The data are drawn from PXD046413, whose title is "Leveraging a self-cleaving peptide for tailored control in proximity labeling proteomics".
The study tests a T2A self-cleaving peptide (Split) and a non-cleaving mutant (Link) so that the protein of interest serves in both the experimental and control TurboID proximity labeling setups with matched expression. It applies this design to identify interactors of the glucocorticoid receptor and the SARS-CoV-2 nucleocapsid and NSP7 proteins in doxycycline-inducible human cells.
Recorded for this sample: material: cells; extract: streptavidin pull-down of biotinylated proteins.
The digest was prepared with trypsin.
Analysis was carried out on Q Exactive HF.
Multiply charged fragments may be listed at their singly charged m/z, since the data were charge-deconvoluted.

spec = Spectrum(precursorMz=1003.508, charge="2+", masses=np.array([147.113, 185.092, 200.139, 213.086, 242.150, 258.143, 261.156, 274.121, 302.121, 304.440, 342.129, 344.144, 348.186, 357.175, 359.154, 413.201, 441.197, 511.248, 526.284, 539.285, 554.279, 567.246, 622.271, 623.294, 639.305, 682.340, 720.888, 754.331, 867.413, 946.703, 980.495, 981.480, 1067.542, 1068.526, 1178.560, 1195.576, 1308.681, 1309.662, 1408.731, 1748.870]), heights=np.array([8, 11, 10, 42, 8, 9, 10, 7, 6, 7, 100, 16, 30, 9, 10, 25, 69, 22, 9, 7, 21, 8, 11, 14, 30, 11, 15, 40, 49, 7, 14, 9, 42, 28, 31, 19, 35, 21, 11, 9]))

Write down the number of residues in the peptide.
18 residues in total.

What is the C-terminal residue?
K (lysine).

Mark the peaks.
y1 (147.113); internal PD-CO (185.092); internal PD (213.086); internal LQ (242.150); b3 (258.143); y2 (261.156); internal PDE (342.129); internal DEV (344.144); y3 (348.186); internal LDQ (357.175); internal PDEV (441.197); y4 (511.248); internal PDEVL (554.279); y5-NH3 (622.271); y5 (639.305); internal PDEVLQ (682.340); y6 (754.331); y7 (867.413); y8 (980.495); y9 (1067.542); y10-NH3 (1178.560); y10 (1195.576); y11 (1308.681); y15 (1748.870)

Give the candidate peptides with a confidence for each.
SGIPDEVLQSILDQYSNK
Conf.: firm, 99%
Lower-ranked matches: nothing close